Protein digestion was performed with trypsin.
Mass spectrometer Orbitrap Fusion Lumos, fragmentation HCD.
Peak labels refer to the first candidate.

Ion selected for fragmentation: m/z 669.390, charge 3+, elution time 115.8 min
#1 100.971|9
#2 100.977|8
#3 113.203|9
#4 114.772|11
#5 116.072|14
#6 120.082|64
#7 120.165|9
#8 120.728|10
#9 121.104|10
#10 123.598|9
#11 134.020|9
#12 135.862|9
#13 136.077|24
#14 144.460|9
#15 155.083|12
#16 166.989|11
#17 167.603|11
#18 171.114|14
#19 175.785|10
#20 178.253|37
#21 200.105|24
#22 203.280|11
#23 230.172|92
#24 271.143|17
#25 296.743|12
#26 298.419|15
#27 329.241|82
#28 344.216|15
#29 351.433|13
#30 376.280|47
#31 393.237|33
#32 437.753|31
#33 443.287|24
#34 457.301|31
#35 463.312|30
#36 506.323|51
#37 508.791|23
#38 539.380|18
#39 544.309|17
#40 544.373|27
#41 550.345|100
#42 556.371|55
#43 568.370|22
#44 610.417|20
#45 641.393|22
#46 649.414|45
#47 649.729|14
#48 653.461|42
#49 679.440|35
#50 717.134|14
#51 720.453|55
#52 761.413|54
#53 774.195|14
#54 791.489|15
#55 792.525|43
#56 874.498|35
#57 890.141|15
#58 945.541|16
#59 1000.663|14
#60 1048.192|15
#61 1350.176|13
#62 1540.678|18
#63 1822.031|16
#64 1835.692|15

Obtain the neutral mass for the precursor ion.
Subtract 1.00728 from the m/z and multiply the result by 3: 2005.148 Da.

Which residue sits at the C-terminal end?
Lysine, written K.

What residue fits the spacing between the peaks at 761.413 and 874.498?
Peak-to-peak difference 113.085; matches leucine or isoleucine (L/I), residue mass 113.084.

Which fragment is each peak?
230.172 → intact tag
271.143 → AAQ internal
329.241 → b1
376.280 → y1
463.312 → y2
539.380 → b3
550.345 → y3
610.417 → b4
649.414 → y4
720.453 → y5
761.413 → b5
791.489 → y6
874.498 → b6
945.541 → b7

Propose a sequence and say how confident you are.
(+229.16)-VPIAC(+47.98)LAAAQAAVSSK(+229.16) (very likely, 90%)

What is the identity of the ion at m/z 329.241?
Peak at m/z 329.241, assigned b1: the first residue (V), charge 1+.

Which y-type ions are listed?
y1, y2, y3, y4, y5 and y6.

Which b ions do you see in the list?
b1, b3, b4, b5, b6 and b7.